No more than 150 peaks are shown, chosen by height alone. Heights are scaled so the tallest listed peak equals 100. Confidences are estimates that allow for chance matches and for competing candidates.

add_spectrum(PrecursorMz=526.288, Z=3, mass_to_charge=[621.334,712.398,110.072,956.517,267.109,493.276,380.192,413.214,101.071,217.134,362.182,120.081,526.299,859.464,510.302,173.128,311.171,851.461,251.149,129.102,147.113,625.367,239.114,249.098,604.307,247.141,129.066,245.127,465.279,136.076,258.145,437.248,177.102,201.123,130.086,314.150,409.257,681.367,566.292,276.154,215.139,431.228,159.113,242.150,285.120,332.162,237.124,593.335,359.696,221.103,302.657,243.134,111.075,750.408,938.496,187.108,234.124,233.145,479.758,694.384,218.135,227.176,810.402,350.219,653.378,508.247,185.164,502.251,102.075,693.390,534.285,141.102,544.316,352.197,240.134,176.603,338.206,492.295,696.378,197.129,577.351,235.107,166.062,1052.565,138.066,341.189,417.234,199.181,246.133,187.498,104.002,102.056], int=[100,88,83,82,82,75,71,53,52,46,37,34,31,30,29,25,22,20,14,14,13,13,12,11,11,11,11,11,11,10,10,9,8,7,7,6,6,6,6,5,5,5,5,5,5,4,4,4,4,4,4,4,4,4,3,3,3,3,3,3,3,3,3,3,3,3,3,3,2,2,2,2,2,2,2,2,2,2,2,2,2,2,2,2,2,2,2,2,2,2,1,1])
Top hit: HELLQPFSVLHEK (almost certain, 99%)
Calculated mass: 1575.8409 Da | Intensity explained: 83% | Bond coverage: 10 of 12 | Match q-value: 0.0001 | Protein match: Proliferation-associated 2G4, b (pa2g4b, Q6PHD8) | Residues: 299-311 | Species: Danio rerio
Labelled peaks: 101.071 (imm Q), 102.056 (imm E), 102.075 (imm Q iso1), 110.072 (imm H), 111.075 (imm H iso1), 120.081 (imm F), 129.102 (y1-H2O), 130.086 (y1-NH3), 147.113 (y1), 159.113 (internal-SV-CO), 187.108 (internal-SV), 199.181 (internal-LL-CO), 215.139 (internal-EL-CO), 217.134 (internal-PF-CO), 218.135 (internal-PF-CO iso1), 227.176 (internal-LL), 235.107 (internal-FS), 239.114 (a2), 242.150 (internal-LQ), 243.134 (internal-EL), 245.127 (internal-PF), 246.133 (internal-PF iso1), 247.141 (b4(2+)), 249.098 (b2-H2O), 251.149 (internal-LH), 258.145 (y2-H2O), 267.109 (b2), 276.154 (y2), 302.657 (b5-NH3(2+)), 311.171 (b5(2+)), 314.150 (internal-PFS-H2O), 332.162 (internal-PFS), 350.219 (internal-VLH), 352.197 (a3), 359.696 (b6(2+)), 362.182 (b3-H2O), 380.192 (b3), 413.214 (y3), 431.228 (internal-PFSV), 437.248 (internal-SVLH), 465.279 (a4), 493.276 (b4), 534.285 (y9-NH3(2+)), 544.316 (internal-PFSVL), 604.307 (b5-NH3), 621.334 (b5), 625.367 (y5), 681.367 (internal-PFSVLH), 694.384 (y6-H2O), 712.398 (y6), 859.464 (y7), 956.517 (y8)

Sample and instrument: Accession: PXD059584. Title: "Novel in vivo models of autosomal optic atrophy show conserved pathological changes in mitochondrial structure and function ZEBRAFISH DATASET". Taxon: Danio rerio. The sample: material: larval heads. Proteins were subjected to digestion with trypsin. Instrument for these spectra: Q Exactive. Peaks come from MaxQuant's processed lists, in which most multiply charged fragments are given as 1+.